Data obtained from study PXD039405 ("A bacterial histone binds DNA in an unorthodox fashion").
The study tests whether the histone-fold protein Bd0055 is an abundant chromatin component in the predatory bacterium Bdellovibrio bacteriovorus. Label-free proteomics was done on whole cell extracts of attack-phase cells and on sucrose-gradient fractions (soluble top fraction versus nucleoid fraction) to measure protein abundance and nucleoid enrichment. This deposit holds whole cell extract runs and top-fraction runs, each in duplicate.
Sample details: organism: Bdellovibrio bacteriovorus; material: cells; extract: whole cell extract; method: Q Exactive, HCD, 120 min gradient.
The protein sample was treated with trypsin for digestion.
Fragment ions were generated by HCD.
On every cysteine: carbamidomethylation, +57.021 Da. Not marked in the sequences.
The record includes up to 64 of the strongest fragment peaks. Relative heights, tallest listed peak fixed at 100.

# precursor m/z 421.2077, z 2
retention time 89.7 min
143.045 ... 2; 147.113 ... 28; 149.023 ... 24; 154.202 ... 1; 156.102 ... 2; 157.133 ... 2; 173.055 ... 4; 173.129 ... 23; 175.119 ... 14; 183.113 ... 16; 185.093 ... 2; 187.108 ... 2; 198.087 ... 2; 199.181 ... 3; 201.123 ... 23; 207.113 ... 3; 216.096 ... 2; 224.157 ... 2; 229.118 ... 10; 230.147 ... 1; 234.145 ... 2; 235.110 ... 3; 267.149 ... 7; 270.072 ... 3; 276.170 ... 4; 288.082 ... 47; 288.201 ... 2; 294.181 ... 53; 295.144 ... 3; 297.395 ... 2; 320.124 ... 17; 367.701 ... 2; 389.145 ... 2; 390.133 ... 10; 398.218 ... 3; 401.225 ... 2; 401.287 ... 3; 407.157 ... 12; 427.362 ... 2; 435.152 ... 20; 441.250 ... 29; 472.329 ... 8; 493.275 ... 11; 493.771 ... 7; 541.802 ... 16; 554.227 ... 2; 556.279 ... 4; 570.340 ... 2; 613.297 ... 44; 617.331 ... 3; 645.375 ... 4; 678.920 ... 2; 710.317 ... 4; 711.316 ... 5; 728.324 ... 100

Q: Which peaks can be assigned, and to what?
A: 147.113 (y1 +K) | 294.181 (y2 +F) | 441.250 (y3 +F) | 556.279 (y4 +D) | 613.297 (y5 +G) | 728.324 (y6 +D) | 229.118 (b2 +ID) | 276.170 (y2-H2O) | 710.317 (y6-H2O) | 201.123 (a2) | 173.055 (internal-DG) | 267.149 (internal-FF-CO) | 288.082 (internal-DGD) | 295.144 (internal-FF) | 320.124 (internal-GDF) | 435.152 (internal-DGDF)

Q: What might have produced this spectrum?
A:
- IDGDFFK [high, 99%]

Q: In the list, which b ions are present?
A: b2.

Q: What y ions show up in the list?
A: y1, y2, y3, y4, y5 and y6.

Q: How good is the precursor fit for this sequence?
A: Error -1.1 ppm vs. calculated m/z 421.2082.

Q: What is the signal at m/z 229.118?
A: Ion: b2. m/z: 229.118. Corresponds to the first 2 residues (ID), charge 1+.